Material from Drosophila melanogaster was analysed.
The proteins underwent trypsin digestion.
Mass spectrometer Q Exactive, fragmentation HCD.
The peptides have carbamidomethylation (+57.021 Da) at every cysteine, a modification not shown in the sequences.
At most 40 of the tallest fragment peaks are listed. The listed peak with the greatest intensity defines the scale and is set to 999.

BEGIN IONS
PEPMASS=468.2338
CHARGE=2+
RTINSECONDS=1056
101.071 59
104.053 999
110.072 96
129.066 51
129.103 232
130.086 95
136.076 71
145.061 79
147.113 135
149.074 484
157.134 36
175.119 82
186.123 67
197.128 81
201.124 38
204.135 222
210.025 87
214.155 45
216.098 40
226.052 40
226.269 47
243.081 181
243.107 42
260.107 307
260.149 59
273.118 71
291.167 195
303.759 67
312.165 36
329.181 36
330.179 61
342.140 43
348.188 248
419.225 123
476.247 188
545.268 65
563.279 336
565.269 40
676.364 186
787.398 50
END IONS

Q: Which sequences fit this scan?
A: MQISGAGSGK
ID confidence: very high, 99%

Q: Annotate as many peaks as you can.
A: y1 147.113; y2 204.135; y3 291.167; y4 348.188; y5 419.225; y6 476.247; y7 563.279; y8 676.364; b2 260.107; y1-H2O 129.103; y1-NH3 130.086; y2-H2O 186.123; y4-H2O 330.179; y7-H2O 545.268; y9-NH3 787.398; b2-NH3 243.081; internal GA 129.066; internal SG 145.061; internal IS 201.124; internal SGA 216.098; internal SGAG 273.118; internal QIS 329.181; immonium Q 101.071; immonium M 104.053

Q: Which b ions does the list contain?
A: b2.

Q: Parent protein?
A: Mitochondrial 2-oxoglutarate/malate carrier protein (Dmel\CG1907, Q9VAJ9), residues 45 to 54.

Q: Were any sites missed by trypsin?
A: No, none.